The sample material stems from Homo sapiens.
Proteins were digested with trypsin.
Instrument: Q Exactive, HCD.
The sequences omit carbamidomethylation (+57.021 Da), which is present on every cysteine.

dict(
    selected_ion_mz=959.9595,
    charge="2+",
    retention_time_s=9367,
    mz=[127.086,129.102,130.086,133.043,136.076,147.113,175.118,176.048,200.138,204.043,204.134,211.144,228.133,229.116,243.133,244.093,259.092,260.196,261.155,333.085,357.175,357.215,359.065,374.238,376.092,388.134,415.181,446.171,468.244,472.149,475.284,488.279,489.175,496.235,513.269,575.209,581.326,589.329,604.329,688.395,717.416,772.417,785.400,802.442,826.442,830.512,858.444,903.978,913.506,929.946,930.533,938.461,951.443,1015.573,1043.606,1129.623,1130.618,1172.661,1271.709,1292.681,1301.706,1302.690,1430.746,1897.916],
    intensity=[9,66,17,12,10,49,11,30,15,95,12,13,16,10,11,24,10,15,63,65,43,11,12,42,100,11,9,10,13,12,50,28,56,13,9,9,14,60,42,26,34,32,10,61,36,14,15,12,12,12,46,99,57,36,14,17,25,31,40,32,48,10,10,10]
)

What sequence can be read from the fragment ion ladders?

The uncharged mass of the precursor at m/z 959.9595 (2+) is 1917.904 Da.

y ions: C-terminus first, starting mass water plus a proton (19.018):
y1 147.113: +128.095 = K
y2 260.196: +113.083 = L/I
y3 374.238: +114.042 = N
y4 488.279: +114.041 = N
y5 589.329: +101.050 = T
y6 688.395: +99.066 = V
y7 802.442: +114.047 = N
y8 930.533: +128.091 = K
y10 1172.661: +242.128 = maybe E + L/I, or K + N; order not shown
y11 1301.706: +129.045 = E
y12 1430.746: +129.040 = E
Step from the final y ion to the whole peptide (MH+): 488.17 = a stretch that the mass alone does not identify

Series: b; read from: N-terminus; start: a proton (1.007):
b1 204.043: +203.036 = C(+57.02) with the terminal +43.01
b3 376.092: +172.049 = maybe D + G; order not shown
b4 489.175: +113.083 = L/I

Sequence with mass gaps: [+43.0058]-C<gap 172.049>LEE<gap 242.128>KNVTNNLK. Any L could be I.

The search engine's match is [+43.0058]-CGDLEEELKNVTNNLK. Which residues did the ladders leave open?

172.049 = GD (calculated 172.048)
242.128 = EL (calculated 242.127)
Peptide mass: 1917.910 Da (calculated).

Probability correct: 90%
Peak labels: 376.092 = b3; 204.043 = b1; 129.102 = y1-18; 802.442 = y7; 589.329 = y5; 951.443 = precursor-17^2+; 489.175 = b4; 147.113 = y1; 1301.706 = y11; 930.533 = y8; 374.238 = y3; 772.417 = y13^2+; 1172.661 = y10; 176.048 = a1; 488.279 = y4; 688.395 = y6; 130.086 = y1-17; 228.133 = internal NL; 858.444 = y15^2+; 260.196 = y2; 200.138 = internal NL-28; 133.043 = C(cam) immonium; 913.506 = y8-17; 388.134 = internal EEE; 357.215 = y3-17; 243.133 = internal LE; 229.116 = internal DL; 1430.746 = y12; 259.092 = internal EE; 415.181 = internal GDLE